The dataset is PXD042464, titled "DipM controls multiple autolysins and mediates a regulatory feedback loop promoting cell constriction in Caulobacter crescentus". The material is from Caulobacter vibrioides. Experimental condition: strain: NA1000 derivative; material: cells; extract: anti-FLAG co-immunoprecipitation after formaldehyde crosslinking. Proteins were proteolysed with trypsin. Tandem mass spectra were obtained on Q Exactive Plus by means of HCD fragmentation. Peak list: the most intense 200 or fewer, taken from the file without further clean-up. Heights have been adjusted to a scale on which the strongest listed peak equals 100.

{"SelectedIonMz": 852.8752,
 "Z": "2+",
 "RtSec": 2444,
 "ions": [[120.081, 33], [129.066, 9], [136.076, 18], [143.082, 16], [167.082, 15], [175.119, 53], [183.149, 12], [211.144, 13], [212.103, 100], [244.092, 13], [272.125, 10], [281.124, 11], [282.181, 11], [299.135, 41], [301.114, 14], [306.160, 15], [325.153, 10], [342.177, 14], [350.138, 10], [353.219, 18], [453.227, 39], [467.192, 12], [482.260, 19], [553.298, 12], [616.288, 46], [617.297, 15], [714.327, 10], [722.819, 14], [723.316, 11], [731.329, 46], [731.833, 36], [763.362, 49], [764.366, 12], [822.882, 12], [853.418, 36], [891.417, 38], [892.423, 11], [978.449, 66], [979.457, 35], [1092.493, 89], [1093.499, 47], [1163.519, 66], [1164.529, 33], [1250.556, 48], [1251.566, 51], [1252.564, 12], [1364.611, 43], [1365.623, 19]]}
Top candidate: AGDPNSANSQFYFMR
Confidence: 99%
Also possible: none
Elemental formula: C74H105N21O24S
Calculated monoisotopic mass: 1703.7362 Da
Backbone bonds with an ion: 13 of 14
Protein match: Peptidyl-prolyl cis-trans isomerase (CCNA_01653, A0A0H3C9Y1)
Residues: 170-184
Neutral mass: 1703.736 Da
Order not shown by the fragments: A1-G2
Peak labels:
120.08: Imm-F
129.07: b2
136.08: Imm-Y
175.12: y1
212.10: int. PN
244.09: b3
281.12: int. PNS-H2O
299.14: int. PNS
306.16: y2
453.23: y3
616.29: y4
617.30: y4 isotope
722.82: y12-NH3^2
723.32: y12-NH3^2 isotope
731.33: y12^2
731.83: y12^2 isotope
763.36: y5
764.37: y5 isotope
891.42: y6
892.42: y6 isotope
978.45: y7
979.46: y7 isotope
1092.49: y8
1093.50: y8 isotope
1163.52: y9
1164.53: y9 isotope
1250.56: y10
1251.57: y10 isotope
1252.56: y10 2nd isotope
1364.61: y11
1365.62: y11 isotope